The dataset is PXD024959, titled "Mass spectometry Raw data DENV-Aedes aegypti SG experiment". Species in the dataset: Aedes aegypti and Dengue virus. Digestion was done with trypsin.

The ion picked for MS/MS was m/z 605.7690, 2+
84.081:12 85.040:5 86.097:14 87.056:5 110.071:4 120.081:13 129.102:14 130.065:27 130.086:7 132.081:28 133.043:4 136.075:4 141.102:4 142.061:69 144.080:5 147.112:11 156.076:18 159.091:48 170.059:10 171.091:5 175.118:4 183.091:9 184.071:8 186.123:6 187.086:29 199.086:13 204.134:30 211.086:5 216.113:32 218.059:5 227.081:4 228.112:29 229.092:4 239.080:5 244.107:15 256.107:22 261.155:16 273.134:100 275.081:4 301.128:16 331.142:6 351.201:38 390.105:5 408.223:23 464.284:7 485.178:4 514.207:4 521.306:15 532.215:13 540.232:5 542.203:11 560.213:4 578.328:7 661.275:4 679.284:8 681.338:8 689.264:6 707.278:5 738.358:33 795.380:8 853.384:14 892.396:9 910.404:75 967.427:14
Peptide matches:
  GWDNGC[+57.0215]GLFGK: 98%
PTMs: carbamidomethylation on C6 | Chemical formula: C53H75N15O16S | Theoretical neutral mass: 1209.5237 Da | Mass error: -0.2 ppm | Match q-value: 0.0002 | Precursor neutral mass: 1209.523 Da | Stretches of unproven order: G1-W2, D3-N4
Fragment annotation:
y(1) +K 147.112
y(2) +G 204.134
y(3) +F 351.201
y(4) +L 464.284
y(5) +G 521.306
y(5)^2 261.155
y(6) +C[+57.0215] 681.338
y(7) +G 738.358
y(9) +DN 967.427
b(2) +GW 244.107
y(1)-H2O 129.102
y(1)-NH3 130.086
y(2)-H2O 186.123
a(2) 216.113
a(3) 331.142
int GC[+57.0215]G 275.081
imm K-NH3 84.081
imm L/I 86.097
imm N 87.056
imm F 120.081
imm C(cam) 133.043
imm W 159.091